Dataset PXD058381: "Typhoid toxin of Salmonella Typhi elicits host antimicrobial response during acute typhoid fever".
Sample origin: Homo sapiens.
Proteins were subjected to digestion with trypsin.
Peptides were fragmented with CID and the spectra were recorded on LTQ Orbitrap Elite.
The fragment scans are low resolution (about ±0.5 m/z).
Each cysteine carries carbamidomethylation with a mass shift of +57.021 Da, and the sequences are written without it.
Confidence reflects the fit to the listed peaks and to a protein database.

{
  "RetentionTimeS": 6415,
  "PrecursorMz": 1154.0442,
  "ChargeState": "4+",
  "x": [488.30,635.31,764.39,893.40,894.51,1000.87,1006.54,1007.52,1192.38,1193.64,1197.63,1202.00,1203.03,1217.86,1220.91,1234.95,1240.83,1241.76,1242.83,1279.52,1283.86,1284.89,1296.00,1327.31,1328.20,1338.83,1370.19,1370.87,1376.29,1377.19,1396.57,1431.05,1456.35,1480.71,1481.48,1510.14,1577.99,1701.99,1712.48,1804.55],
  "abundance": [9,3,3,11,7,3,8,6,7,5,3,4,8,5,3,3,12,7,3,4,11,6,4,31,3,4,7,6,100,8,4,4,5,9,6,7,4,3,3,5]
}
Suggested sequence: LEPGKEYLIMGLDGATYDLEGHPQYLLDSNSWIEEM[Oxidation]PSER picked at isotope +1
Match probability: 45%
Other possibilities: LEPGKEYLIMGLDGATYDLEGHPQYLLDSN[Deamidated]SWIEEM[Oxidation]PSER [20%]; LEPGKEYLIMGLDGATYDLEGHPQ[Deamidated]YLLDSNSWIEEM[Oxidation]PSER [20%]; something else [15%]
Ion assignments for the first candidate:
* 488.30 = y4
* 635.31 = y5
* 764.39 = y6
* 893.40 = y7
* 894.51 = y7 M+1
* 1006.54 = y8
* 1007.52 = y8 M+1
* 1203.03 = y20^2 or b32^3
* 1240.83 = b33^3
* 1279.52 = y10
* 1283.86 = b34^3
* 1480.71 = y12
* 1701.99 = b31-H2O^2